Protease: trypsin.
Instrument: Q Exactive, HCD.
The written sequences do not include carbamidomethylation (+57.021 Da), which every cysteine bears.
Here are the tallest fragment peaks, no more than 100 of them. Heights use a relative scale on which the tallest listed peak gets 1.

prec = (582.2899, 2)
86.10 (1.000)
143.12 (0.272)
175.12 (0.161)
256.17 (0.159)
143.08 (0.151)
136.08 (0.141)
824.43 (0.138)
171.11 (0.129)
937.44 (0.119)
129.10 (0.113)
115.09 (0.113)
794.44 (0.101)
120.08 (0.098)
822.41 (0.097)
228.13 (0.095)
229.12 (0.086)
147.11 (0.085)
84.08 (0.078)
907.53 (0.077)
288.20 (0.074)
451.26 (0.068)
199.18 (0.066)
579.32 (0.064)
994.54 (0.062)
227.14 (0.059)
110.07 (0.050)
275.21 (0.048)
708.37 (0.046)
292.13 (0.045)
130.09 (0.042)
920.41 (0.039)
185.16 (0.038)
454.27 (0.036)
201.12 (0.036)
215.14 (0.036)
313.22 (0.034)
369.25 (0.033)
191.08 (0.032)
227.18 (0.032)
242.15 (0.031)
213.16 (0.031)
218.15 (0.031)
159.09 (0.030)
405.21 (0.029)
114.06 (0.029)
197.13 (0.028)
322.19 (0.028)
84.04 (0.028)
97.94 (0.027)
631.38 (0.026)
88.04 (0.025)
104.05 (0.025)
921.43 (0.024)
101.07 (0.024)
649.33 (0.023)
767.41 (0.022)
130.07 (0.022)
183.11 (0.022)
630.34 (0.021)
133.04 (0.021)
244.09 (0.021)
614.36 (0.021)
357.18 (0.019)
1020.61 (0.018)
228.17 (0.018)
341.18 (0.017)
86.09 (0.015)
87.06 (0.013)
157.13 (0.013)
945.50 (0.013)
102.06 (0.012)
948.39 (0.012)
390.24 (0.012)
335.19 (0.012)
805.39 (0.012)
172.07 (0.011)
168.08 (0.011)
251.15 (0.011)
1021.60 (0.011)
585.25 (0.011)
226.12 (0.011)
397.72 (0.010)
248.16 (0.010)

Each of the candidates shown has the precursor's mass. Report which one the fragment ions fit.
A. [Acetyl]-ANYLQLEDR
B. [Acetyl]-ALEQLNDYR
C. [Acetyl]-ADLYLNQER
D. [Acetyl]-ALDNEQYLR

D = [Acetyl]-ALDNEQYLR.

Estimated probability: 99%
Annotation: 84.04 imm E-18, 86.10 imm L/I, 87.06 imm N, 88.04 imm D, 101.07 imm Q, 102.06 imm E, 114.06 b1, 136.08 imm Y, 175.12 y1, 227.14 b2, 288.20 y2, 405.21 internal QYL, 451.26 y3, 579.32 y4, 585.25 b5, 708.37 y5, 805.39 y6-17, 822.41 y6, 920.41 y7-17, 937.44 y7